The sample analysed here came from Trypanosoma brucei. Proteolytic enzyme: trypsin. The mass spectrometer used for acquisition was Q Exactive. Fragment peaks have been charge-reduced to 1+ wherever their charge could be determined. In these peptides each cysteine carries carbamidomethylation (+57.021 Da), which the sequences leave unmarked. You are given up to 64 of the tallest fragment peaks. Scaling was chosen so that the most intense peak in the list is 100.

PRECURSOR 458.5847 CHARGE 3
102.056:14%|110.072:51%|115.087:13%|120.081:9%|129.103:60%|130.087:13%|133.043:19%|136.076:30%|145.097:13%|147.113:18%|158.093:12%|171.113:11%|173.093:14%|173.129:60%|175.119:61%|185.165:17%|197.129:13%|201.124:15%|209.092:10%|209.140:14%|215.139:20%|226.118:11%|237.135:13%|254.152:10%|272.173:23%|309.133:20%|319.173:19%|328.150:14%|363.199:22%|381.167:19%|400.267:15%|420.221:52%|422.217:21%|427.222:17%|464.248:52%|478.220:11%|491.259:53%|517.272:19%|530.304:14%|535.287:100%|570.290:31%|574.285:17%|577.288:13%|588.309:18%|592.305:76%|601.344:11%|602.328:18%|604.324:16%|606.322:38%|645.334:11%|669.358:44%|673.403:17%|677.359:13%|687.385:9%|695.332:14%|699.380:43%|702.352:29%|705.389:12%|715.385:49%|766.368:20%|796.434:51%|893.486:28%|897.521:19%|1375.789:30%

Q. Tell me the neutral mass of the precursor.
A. 1372.732 Da, the result of (m/z minus 1.00728) times 3.

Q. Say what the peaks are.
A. 175.12 y1 +R, 319.17 y3 +GS, 420.22 y4 +T, 491.26 y5 +A, 592.31 y6 +T, 705.39 y7 +L, 570.29 b5, 669.36 b6 +V, 158.09 y1-NH3, 687.39 y7-H2O, 226.12 b2-NH3, 328.15 internal-PTE, 427.22 internal-PTEV, 102.06 E immonium

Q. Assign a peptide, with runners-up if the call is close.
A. NKPTEVLTATGSR (high)

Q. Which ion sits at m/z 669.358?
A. The ion at m/z 669.358 is b6, corresponding to the first 6 residues (NKPTEV), charge 1+.

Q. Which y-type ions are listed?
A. y1, y3, y4, y5, y6 and y7.